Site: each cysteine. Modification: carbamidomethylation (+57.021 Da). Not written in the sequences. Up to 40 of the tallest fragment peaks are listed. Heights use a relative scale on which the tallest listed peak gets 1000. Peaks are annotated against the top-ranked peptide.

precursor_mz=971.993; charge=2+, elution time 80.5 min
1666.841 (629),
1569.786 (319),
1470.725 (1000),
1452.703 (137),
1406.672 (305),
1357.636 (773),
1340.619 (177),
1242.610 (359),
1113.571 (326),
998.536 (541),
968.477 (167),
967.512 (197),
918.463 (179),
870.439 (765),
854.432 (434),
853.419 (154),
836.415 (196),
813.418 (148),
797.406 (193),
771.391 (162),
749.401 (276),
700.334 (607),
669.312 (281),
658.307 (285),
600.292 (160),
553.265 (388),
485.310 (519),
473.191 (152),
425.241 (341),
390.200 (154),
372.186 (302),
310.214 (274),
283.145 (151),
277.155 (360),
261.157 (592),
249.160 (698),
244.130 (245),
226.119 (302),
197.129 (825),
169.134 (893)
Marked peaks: 261.157 y(2) | 390.200 y(3) | 553.265 y(4) | 700.334 y(5) | 813.418 y(6) | 870.439 y(7) | 998.536 y(8) | 1113.571 y(9) | 1242.610 y(10) | 1357.636 y(11) | 1470.725 y(12) | 1569.786 y(13) | 1666.841 y(14) | 277.155 b(2) | 244.130 y(2)-NH3 | 372.186 y(3)-H2O | 853.419 y(7)-NH3 | 1340.619 y(11)-NH3 | 1452.703 y(12)-H2O | 249.160 a(2) | 169.134 internal PV-CO | 197.129 internal PV | 310.214 internal PVL | 425.241 internal PVLD | 473.191 internal LDED | 669.312 internal PVLDED
Candidates, best first:
1. IYPVLDEDKGIFYENK	firm
PTMs: none
Calculated monoisotopic mass: 1941.9724 Da
Intensity explained: 76%
Source protein: Uncharacterized protein (g.24524, A0A1B6FXI1)
Residues: 162-177
Precursor neutral mass: 1941.971 Da
Stretches of unproven order: I1-Y2, N15-K16

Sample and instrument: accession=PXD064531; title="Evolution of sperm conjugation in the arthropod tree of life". Sample details: organism: Cuerna striata; material: spermatostyles (pooled from several males); extract: SDS-PAGE gel slice, in-gel tryptic digest; fraction: gel slice 2. Peptides were generated by digestion with trypsin. Analysis was carried out on Orbitrap Fusion Lumos.